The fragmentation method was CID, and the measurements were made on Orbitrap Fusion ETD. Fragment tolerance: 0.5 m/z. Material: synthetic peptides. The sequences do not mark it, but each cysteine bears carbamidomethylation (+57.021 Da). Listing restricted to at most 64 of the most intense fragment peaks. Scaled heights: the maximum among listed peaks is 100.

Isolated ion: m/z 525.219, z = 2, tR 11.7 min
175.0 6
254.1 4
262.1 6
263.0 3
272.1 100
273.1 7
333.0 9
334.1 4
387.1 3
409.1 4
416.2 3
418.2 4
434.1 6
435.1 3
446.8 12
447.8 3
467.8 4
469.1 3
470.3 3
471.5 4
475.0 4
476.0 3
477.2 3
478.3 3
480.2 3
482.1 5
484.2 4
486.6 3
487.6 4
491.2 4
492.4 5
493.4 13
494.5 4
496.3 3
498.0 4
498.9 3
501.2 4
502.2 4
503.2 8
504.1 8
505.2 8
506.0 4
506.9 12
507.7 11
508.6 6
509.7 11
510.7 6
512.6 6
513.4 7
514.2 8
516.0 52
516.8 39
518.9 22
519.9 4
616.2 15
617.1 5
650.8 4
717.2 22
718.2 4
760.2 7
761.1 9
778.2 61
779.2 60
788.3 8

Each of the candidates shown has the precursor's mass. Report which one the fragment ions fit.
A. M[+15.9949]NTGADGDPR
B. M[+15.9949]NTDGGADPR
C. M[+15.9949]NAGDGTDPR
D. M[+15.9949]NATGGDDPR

Option: D; peptide: M[+15.9949]NATGGDDPR. Per candidate, the matched b and y ions number 7 for A, 7 for B, 10 for C and 12 for D.

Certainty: very strong
Explained peaks: 175.0: y1 | 272.1: y2 | 387.1: y3 | 616.2: y6 | 717.2: y7 | 788.3: y8 | 262.1: b2 | 333.0: b3 | 434.1: b4 | 491.2: b5 | 778.2: b8 | 484.2: y4-H2O | 760.2: b8-H2O | 761.1: b8-NH3 | 516.0: precursor-H2O++ | 617.1: y6 13C | 718.2: y7 13C